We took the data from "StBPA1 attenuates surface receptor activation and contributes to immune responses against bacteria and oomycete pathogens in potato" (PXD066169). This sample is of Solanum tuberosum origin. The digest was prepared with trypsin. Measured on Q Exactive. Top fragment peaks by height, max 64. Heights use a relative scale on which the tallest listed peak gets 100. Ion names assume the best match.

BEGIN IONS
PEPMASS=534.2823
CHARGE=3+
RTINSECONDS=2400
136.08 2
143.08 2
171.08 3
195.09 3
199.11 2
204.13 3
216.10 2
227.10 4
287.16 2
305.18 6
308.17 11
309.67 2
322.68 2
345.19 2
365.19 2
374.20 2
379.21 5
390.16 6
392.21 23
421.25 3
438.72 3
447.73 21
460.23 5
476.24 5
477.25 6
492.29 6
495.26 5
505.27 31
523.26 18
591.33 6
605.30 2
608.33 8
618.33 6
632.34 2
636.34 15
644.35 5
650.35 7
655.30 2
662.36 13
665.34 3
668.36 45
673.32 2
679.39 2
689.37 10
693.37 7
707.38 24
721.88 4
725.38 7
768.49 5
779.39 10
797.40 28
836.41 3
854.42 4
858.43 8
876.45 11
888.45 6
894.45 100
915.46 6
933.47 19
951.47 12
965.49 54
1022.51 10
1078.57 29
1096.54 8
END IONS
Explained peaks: y2+ +GK (204.13), y3+ +T (305.18), y4+ +S (392.21), y6+ +YL (668.36), y7+ +E (797.40), y8+ +P (894.45), y8++ (447.73), y9+ +A (965.49), y10+ +I (1078.57), y13++ +IGH (693.37), b2+ +[+57.0215]-GT (216.10), b5+ +IGH (523.26), b6+ +I (636.34), b7+ +A (707.38), b9+ +PE (933.47), b10+ +Y (1096.54), y4-H2O+ (374.20), y7-H2O+ (779.39), y8-H2O+ (876.45), y8-H2O++ (438.72), b6-H2O+ (618.33), b6-H2O++ (309.67), b7-H2O+ (689.37), b7-H2O++ (345.19), b9-H2O+ (915.46), a5+ (495.26), a7+ (679.39), int. GH (195.09), int. PE-CO (199.11), int. PE (227.10), int. IGH (308.17), int. GHIA (379.21), int. PEY (390.16), int. IGHI (421.25), Y immonium (136.08)
Shortlist: {"[+57.0215]-GTIGHIAPEYLSTGK": 0.70}